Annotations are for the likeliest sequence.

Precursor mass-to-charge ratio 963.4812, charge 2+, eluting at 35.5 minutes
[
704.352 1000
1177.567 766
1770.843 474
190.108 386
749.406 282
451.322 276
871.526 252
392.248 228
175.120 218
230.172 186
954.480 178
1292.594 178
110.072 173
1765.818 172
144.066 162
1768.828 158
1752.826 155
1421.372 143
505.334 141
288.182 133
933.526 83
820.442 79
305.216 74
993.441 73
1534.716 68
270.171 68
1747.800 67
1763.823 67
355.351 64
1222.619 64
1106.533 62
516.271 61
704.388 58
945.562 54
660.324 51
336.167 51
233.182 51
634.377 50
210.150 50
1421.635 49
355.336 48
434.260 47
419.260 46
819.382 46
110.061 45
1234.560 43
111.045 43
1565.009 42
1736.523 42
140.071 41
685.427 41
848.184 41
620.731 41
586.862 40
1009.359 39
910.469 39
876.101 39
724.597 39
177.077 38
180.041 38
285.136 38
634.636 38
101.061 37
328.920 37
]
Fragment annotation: 110.072 -> H immonium, 175.120 -> y1, 285.136 -> internal HF, 305.216 -> whole tag, 392.248 -> b1, 505.334 -> b2, 516.271 -> y4, 634.377 -> b3, 704.352 -> y6, 749.406 -> b4, 819.382 -> y7, 820.442 -> b5, 933.526 -> b6, 954.480 -> precursor-H2O++, 993.441 -> y9, 1106.533 -> y10, 1177.567 -> y11, 1222.619 -> b9, 1292.594 -> y12, 1421.635 -> y13, 1534.716 -> y14
Top hit: [TMTpro]-SLEDALSSDTSGHFR
Assignment confidence: good, 90%
Lower-ranked matches: -
Error: +1.4 ppm | Backbone bonds with an ion: 10 of 14 | Precursor neutral mass: 1924.948 Da

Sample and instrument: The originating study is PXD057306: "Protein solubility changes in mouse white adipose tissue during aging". The sample material stems from Mus musculus. Peptides were generated by digestion with trypsin. Fragment spectra were generated by HCD and measured on Q Exactive HF.